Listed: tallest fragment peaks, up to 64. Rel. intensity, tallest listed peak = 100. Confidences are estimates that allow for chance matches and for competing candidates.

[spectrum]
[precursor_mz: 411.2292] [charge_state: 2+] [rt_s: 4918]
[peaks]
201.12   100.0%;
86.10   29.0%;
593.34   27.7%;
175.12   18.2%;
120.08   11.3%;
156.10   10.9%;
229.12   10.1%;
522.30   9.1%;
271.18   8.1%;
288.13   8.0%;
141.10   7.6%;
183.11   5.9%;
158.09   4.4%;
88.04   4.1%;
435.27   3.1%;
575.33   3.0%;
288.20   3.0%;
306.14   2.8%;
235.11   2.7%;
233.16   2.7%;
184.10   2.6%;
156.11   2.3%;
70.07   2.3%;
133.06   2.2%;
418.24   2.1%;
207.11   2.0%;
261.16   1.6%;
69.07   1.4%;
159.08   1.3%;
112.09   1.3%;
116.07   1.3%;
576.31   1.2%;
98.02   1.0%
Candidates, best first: {"DIASFLR": "99%"}
Modifications: none
Error: -0.6 ppm
Bond coverage: 5 of 6
Observed mass: 820.444 Da
Stretches of unproven order: D1-I2
Interpreted peaks: y1 175.12; y2 288.20; y3 435.27; y4 522.30; y5 593.34; b2 229.12; y1-NH3 158.09; y2-NH3 271.18; y3-NH3 418.24; y5-H2O 575.33; y5-NH3 576.31; a1 88.04; a2 201.12; AS internal 159.08; SF-CO internal 207.11; FL-CO internal 233.16; SF internal 235.11; FL internal 261.16; ASF-H2O internal 288.13; ASF internal 306.14; imm L/I 86.10; imm R-NH3 112.09; imm F 120.08

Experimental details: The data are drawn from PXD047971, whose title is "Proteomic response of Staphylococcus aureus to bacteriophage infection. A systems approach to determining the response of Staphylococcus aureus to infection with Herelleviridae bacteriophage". The sample comes from Staphylococcus aureus. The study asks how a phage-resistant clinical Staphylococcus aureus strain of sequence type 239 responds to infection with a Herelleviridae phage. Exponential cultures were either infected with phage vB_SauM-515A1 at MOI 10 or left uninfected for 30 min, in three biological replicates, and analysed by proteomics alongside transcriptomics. The peptides come from proteins digested with trypsin. Which instrument? Q Exactive HF.